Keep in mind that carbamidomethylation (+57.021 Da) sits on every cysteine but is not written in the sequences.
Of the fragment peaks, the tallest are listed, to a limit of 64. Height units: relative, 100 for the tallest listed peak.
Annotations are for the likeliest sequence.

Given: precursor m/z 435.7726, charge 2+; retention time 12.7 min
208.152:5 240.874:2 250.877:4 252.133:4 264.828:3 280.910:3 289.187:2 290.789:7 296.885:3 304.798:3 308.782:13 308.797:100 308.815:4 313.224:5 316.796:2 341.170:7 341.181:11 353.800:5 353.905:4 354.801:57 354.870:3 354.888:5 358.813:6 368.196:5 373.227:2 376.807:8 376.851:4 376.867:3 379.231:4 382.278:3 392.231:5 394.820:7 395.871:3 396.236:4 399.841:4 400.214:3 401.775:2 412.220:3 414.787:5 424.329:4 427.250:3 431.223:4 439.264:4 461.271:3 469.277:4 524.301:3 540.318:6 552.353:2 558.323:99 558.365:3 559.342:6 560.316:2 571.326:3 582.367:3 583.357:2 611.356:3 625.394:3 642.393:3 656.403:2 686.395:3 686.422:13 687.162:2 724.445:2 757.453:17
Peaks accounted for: {"y3 +AAK": 289.19, "y5 +AT": 461.27, "y6 +P": 558.32, "y7 +K": 686.42, "y8 +A": 757.45, "y8^2+": 379.23, "b3 +LAK": 313.22, "b6 +PAT": 582.37, "b8 +AA": 724.45, "y6-H2O": 540.32, "int. PATA": 341.18, "int. PATAA": 412.22}
Peptide: LAKPATAAK [very strong]
Modifications: none
Elemental formula: C39H71N11O11
Share of listed intensity explained: 32%
Bond coverage: 6 of 8
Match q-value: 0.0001
Source protein: Conserved hypothetical cytosolic protein (CCNA_01109, A0A0H3C8N6)
Location: 585-593
Species: Caulobacter vibrioides
Termini: one end was not made by the enzyme
Stretches of unproven order: A5-T6

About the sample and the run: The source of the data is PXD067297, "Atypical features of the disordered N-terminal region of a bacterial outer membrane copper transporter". The sample originates from Caulobacter vibrioides NA1000. Conditions of this sample: strain: NA1000; medium: PYE. Peptides were produced with trypsin as the protease. The measurements were made on timsTOF Pro.